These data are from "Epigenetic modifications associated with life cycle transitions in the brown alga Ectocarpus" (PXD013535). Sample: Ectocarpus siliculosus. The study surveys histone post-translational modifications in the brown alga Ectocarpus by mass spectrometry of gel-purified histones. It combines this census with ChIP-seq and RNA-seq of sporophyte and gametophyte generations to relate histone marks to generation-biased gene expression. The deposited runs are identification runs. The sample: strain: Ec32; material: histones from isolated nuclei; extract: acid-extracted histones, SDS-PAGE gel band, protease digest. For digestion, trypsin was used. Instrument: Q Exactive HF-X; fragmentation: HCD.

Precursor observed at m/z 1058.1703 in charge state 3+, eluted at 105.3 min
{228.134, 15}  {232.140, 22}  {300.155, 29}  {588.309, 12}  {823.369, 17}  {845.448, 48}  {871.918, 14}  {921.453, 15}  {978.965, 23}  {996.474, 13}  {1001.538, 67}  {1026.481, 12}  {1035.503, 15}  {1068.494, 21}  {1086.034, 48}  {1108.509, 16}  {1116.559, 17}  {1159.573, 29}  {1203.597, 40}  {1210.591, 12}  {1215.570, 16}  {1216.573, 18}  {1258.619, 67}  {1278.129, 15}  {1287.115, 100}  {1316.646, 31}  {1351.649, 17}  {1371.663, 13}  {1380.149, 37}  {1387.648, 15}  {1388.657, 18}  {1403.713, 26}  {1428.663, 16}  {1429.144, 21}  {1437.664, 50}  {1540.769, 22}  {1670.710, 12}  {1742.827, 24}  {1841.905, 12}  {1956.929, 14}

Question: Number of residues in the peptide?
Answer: The peptide is 31 residues long.

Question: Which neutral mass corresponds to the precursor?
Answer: The value is 3171.489 Da, the product of (m/z − 1.00728) and 3.

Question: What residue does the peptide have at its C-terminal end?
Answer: Arginine [R].

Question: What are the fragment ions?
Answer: y(2) +GR (232.14) | y(5) +NLE (588.31) | y(8) +GSL (845.45) | y(10) +GV (1001.54) | y(11) +D (1116.56) | y(12) +S (1203.60) | y(14) +SL (1403.71) | y(15) +H (1540.77) | y(17) +SD (1742.83) | y(17)++ (871.92) | y(18) +V (1841.91) | y(18)++ (921.45) | y(19) +D (1956.93) | y(19)++ (978.97) | y(20)++ +I (1035.50) | y(21)++ +T (1086.03) | y(22)++ +F (1159.57) | y(24)++ +PT (1258.62) | y(25)++ +G (1287.12) | y(26)++ +E (1351.65) | y(27)++ +G (1380.15) | b(3) +DAL (300.16) | b(12) (1216.57) | y(25)-H2O++ (1278.13) | y(28)-NH3++ (1428.66) | int(LN) (228.13)

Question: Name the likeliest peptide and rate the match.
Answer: DALNGEGPTFTIDVSDHSLSDGVGSLNLEGR
ID confidence: confident

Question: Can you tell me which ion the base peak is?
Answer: m/z 1287.115 is labelled y(25)++, which refers to the last 25 residues (GPTFTIDVSDHSLSDGVGSLNLEGR), charge 2+.

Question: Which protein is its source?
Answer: Adhesin domain-containing protein (Esi_0024_0144, D8LJ91), residues 47 to 77.